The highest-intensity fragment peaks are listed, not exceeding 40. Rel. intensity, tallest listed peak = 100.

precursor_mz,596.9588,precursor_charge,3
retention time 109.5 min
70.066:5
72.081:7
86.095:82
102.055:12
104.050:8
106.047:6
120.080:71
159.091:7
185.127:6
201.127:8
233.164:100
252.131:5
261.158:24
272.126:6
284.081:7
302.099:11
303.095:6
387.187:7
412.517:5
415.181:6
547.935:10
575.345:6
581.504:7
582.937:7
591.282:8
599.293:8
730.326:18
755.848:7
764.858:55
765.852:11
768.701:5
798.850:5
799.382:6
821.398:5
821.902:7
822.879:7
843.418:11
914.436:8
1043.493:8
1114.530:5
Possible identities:
1) FIGDEIAEAIMDATHR [99%]
Mods: none
Molecular formula: C77H121N21O26S
Theoretical neutral mass: 1787.8512 Da
Error: +1.9 ppm
Cleavages seen: 8 of 15
Organism: Haloferax mediterranei
Observed mass: 1787.855 Da
Residues whose order the peaks leave open: G3-I6, D12-R16
Matched peaks:
70.066:5 = ?
72.081:7 = ?
86.095:82 = imm(L/I)
102.055:12 = imm(E)
104.050:8 = imm(M)
106.047:6 = ?
120.080:71 = imm(F)
159.091:7 = ?
185.127:6 = IA internal
201.127:8 = ?
233.164:100 = a2
252.131:5 = ?
261.158:24 = b2
272.126:6 = AEA internal
284.081:7 = ?
302.099:11 = GDE internal
303.095:6 = ?
387.187:7 = ?
412.517:5 = ?
415.181:6 = IGDE internal
547.935:10 = y15(3+)
575.345:6 = ?
581.504:7 = ?
582.937:7 = ?
591.282:8 = precursor-NH3(3+)
599.293:8 = y5
730.326:18 = y6
755.848:7 = y14-H2O(2+)
764.858:55 = y14(2+)
765.852:11 = ?
768.701:5 = ?
798.850:5 = ?
799.382:6 = ?
821.398:5 = y15(2+)
821.902:7 = y15(2+) isotope
822.879:7 = ?
843.418:11 = y7
914.436:8 = y8
1043.493:8 = y9
1114.530:5 = y10

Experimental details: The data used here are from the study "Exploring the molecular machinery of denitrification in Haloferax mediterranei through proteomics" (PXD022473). Organism: Haloferax mediterranei ATCC 33500. The sample: strain: R-4 (ATCC 33500); material: membrane fraction (detergent micelles); genotype: wild type; treatment: anaerobic with 50 mM nitrate (denitrifying); time: 6 days anaerobic incubation; medium: 20% salt water with 0.5% yeast extract; extract: Triton X-100 solubilised membrane proteins; method: reversed-phase peptide LC, positive ESI QTOF, Auto MS/MS. Proteolysis: trypsin. MS/MS fragmentation: CID.